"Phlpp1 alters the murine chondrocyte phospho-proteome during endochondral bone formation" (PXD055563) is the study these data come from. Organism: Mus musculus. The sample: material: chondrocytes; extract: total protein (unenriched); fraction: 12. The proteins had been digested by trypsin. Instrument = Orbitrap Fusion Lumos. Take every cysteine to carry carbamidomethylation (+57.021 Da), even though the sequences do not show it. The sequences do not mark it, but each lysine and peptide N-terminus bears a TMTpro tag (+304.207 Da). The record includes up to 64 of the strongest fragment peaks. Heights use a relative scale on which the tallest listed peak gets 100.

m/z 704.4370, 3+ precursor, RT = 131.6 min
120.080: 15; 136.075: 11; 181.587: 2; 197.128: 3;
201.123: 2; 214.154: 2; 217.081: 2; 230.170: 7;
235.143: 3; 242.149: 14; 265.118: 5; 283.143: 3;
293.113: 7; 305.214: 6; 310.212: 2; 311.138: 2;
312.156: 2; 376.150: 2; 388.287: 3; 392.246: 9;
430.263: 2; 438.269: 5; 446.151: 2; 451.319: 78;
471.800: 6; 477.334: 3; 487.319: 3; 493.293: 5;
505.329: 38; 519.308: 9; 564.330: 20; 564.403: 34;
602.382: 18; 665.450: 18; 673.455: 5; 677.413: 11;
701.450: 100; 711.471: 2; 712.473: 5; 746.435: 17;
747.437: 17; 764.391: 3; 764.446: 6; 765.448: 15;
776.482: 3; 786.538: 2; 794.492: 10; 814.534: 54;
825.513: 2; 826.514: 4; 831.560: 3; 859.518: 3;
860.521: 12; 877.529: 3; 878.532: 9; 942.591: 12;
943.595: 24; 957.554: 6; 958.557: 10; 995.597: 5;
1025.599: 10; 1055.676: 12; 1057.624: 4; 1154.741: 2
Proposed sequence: SIPVIQIVYETLK (99%)
Mods: only the fixed ones
Chemical formula: C87[13C]14H169N17[15N]4O26
Calculated monoisotopic mass: 2110.2899 Da
Bond coverage: 12 of 12
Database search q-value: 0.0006
Protein: ATP-dependent RNA helicase DDX1 (Ddx1, Q91VR5)
Taxon: Mus musculus
Precursor neutral mass: 2110.289 Da
Order not fixed by the main ion series: none
Explained peaks: [(136.08, "imm. Y"), (197.13, "int PV"), (214.15, "int IQ-28"), (242.15, "int IQ"), (265.12, "int YE-28"), (293.11, "int YE"), (305.21, "whole tag"), (310.21, "int IPV"), (392.25, "b(1)"), (438.27, "int PVIQ"), (451.32, "y(1)"), (477.33, "a(2)"), (487.32, "b(2)-18"), (505.33, "b(2)"), (564.40, "y(2)"), (602.38, "b(3)"), (665.45, "y(3)"), (673.46, "a(4)"), (701.45, "b(4)"), (776.48, "y(4)-18"), (786.54, "a(5)"), (794.49, "y(4)"), (814.53, "b(5)"), (942.59, "b(6)"), (957.55, "y(5)"), (1055.68, "b(7)"), (1154.74, "b(8)")]